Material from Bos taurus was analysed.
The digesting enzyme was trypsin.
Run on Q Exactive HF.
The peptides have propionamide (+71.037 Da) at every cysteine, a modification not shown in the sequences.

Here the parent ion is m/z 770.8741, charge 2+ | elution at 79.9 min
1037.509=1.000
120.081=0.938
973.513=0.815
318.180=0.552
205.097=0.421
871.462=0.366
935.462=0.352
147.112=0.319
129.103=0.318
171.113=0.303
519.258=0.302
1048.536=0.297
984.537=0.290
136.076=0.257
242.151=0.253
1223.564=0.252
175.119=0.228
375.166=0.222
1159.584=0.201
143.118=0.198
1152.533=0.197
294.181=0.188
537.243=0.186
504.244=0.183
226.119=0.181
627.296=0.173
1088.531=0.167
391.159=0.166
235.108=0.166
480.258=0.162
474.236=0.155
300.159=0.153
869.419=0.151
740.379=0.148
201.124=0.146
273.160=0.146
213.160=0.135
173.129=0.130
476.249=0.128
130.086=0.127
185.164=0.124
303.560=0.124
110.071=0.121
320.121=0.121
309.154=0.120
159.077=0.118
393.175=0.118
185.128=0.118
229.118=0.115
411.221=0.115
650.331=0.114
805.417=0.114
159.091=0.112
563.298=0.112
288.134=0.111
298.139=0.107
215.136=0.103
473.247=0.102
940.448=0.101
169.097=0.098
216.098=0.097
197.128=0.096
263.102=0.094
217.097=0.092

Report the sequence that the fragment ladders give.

The precursor sits at m/z 770.8741 with charge 2+, so the neutral mass is 1539.734 Da.

y series read C-terminus first; origin at water plus a proton (19.018):
y1 147.112: +128.094 = K
y2 294.181: +147.069 = F
y3 480.258: +186.077 = W
y4 627.296: +147.038 = M(+15.99)
y5 740.379: +113.083 = L/I
y6 869.419: +129.040 = E
y7 940.448: +71.029 = A
y8 1037.509: +97.061 = P
y9 1152.533: +115.024 = D
y10 1223.564: +71.031 = A
From the last y ion to the intact peptide (MH+): 317.18 = a gap, not read here

Start at 1.007 (a proton) and follow the b series from the N-terminus:
b2 205.097: +204.090 = a gap (could be F + G, in either order)
b3 318.180: +113.083 = L/I
b? 504.244: +186.064 = a gap (could be W, or A + D, or E + G, in either order)

So far the sequence reads <204.090>LADPAELM(ox)WFK, with masses in place of the unread parts. Any L could be I.

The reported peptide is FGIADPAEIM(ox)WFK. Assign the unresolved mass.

204.090 Da is FG, whose residues add up to 204.090.
Calculated mass 1539.743 Da; observed 1539.734 Da.

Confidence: strong, 90%
Assigned peaks: imm. F at 120.081, y1-H2O at 129.103, y1-NH3 at 130.086, y1 at 147.112, imm. W at 159.091, b2 at 205.097, int(GIA) at 242.151, y2 at 294.181, int(PAE) at 298.139, b3 at 318.180, int(PAEI) at 411.221, a5 at 476.249, y3 at 480.258, b5 at 504.244, y8²⁺ at 519.258, y4-CH4SO at 563.298, y4 at 627.296, y5 at 740.379, y6-CH4SO at 805.417, y6 at 869.419, y7 at 940.448, y8-CH4SO at 973.513, y8 at 1037.509, y9-CH4SO at 1088.531, y9 at 1152.533, y10 at 1223.564